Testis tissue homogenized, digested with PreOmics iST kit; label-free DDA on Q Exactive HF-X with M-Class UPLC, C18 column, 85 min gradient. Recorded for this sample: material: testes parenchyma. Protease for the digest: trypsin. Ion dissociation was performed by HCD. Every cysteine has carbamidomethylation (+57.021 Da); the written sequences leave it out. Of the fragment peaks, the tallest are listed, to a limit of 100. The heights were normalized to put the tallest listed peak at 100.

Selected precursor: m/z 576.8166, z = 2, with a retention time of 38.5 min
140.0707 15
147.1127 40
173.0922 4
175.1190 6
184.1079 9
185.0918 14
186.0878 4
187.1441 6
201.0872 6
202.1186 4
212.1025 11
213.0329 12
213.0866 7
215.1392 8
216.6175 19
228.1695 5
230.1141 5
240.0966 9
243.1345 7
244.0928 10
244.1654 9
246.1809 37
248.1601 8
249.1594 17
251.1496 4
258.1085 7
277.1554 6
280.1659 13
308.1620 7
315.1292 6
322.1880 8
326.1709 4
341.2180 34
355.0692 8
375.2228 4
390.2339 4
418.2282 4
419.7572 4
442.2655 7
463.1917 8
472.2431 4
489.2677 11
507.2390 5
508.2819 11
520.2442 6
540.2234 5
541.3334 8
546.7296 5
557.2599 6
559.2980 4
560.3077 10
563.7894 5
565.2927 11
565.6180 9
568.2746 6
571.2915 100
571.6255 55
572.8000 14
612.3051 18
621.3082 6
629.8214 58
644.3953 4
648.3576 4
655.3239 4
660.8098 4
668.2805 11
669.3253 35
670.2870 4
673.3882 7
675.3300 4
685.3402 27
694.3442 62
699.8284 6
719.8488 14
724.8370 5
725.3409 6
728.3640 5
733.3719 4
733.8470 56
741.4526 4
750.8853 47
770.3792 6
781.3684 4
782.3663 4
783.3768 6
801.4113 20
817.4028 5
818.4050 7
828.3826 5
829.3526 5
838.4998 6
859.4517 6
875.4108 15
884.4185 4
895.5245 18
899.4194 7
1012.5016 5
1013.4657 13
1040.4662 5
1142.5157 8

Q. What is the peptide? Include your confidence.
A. EQGPSIVTPPK (99%)

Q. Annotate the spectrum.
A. [(694.3442, "b7-NH3"), (147.1127, "y1"), (341.2180, "y3"), (895.5245, "y9"), (244.1654, "y2"), (240.0966, "b2-H2O"), (541.3334, "y5"), (442.2655, "y4"), (258.1085, "b2"), (315.1292, "b3"), (838.4998, "y8"), (230.1141, "a2"), (419.7572, "y8++"), (741.4526, "y7")]